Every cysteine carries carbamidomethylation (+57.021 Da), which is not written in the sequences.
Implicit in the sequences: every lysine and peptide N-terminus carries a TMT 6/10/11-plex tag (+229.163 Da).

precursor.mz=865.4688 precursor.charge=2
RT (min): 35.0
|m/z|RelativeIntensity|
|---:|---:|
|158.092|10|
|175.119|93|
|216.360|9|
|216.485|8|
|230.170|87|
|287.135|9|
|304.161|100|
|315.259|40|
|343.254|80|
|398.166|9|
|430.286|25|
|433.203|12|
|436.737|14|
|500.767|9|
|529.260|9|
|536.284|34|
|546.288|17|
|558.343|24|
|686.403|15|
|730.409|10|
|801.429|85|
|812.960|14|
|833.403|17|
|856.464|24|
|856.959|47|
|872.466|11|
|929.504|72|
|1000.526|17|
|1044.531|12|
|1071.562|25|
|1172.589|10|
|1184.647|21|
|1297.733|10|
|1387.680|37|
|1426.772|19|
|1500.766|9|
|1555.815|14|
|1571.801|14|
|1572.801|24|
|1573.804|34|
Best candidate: LSQQDAQAILEER
P(correct): 99%
Also possible: none in contention
Formula: C70[13C]4H125N20[15N]O26
Backbone bonds with an ion: 12 of 12
Observed mass: 1728.923 Da
Fragment assignments:
- y1 +R, 175.119
- y2 +E, 304.161
- y3 +E, 433.203
- y4 +L, 546.288
- y6 +AI, 730.409
- y8 +AQ, 929.504
- y9 +D, 1044.531
- y10 +Q, 1172.589
- y12 +SQ, 1387.680
- b1 +L, 343.254
- b2 +S, 430.286
- b3 +Q, 558.343
- b4 +Q, 686.403
- b5 +D, 801.429
- b6 +A, 872.466
- b7 +Q, 1000.526
- b8 +A, 1071.562
- b9 +I, 1184.647
- b10 +L, 1297.733
- b11 +E, 1426.772
- b12 +E, 1555.815
- y1-NH3, 158.092
- y2-NH3, 287.135
- y4-NH3, 529.260
- a1, 315.259
- precursor-H2O^2, 856.464
- precursor-NH3^2, 856.959
- tag ion, 230.170

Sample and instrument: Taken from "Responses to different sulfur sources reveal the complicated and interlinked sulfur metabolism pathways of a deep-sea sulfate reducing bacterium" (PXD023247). In terms of species, the sample is from Oceanidesulfovibrio marinus. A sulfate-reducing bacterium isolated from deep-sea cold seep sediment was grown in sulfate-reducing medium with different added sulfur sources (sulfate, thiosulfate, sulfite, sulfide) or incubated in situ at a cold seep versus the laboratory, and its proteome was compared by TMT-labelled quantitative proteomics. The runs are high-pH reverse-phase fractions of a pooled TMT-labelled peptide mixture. The sample: run type: fraction series; strain: CS1; material: cells. Enzyme used for proteolysis: trypsin. The peptide ions were fragmented by HCD; the mass spectrometer was Q Exactive Plus.